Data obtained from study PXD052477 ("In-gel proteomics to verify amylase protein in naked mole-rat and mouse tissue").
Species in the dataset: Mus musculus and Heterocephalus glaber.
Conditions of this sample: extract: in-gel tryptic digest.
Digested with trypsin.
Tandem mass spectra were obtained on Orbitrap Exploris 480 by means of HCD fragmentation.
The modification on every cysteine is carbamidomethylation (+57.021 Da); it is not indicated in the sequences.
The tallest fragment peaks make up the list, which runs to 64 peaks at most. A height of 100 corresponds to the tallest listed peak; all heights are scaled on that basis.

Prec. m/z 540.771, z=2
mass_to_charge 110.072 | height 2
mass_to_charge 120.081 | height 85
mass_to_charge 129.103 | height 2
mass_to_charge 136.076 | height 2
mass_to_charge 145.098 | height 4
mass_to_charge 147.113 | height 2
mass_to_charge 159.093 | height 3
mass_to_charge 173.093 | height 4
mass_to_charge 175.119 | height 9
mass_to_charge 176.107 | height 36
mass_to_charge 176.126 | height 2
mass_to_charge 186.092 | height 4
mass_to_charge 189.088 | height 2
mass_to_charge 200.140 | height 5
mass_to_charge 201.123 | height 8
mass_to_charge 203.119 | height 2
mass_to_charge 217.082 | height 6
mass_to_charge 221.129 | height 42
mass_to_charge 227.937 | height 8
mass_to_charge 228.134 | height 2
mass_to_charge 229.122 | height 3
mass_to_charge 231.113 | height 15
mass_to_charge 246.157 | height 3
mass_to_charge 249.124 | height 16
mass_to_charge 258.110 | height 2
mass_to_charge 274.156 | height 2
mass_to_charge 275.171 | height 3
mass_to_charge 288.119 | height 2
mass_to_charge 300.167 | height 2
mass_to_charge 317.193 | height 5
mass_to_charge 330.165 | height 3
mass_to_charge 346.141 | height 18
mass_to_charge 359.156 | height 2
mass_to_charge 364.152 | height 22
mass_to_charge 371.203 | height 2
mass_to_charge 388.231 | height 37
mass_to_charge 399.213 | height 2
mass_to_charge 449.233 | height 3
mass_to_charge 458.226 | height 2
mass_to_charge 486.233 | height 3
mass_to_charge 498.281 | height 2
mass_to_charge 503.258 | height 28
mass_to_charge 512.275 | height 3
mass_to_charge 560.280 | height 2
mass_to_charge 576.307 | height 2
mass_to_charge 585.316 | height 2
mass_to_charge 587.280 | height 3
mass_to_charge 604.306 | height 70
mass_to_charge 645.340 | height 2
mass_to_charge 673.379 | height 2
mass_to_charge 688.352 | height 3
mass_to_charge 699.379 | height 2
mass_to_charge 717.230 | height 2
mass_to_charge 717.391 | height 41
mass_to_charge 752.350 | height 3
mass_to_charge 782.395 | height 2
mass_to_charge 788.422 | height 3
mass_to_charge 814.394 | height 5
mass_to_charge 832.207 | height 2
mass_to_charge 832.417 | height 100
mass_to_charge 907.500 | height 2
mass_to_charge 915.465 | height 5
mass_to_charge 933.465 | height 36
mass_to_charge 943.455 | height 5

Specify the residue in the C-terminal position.
Arginine, i.e. R.

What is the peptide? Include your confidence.
  FTDLTDAAAR | 0.99

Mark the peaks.
120.081 (imm. F) | 175.119 (y(1)) | 189.088 (int(TD-CO)) | 217.082 (int(TD)) | 221.129 (a(2)) | 231.113 (b(2)-H2O) | 246.157 (y(2)) | 249.124 (b(2)) | 258.110 (int(DAA)) | 288.119 (int(TDA)) | 300.167 (y(3)-NH3) | 317.193 (y(3)) | 330.165 (int(TDL)) | 346.141 (b(3)-H2O) | 359.156 (int(TDAA)) | 364.152 (b(3)) | 371.203 (y(4)-NH3) | 388.231 (y(4)) | 458.226 (y(9)-H2O++) | 486.233 (y(5)-NH3) | 503.258 (y(5)) | 587.280 (y(6)-NH3) | 604.306 (y(6)) | 699.379 (y(7)-H2O) | 717.391 (y(7)) | 832.417 (y(8)) | 933.465 (y(9))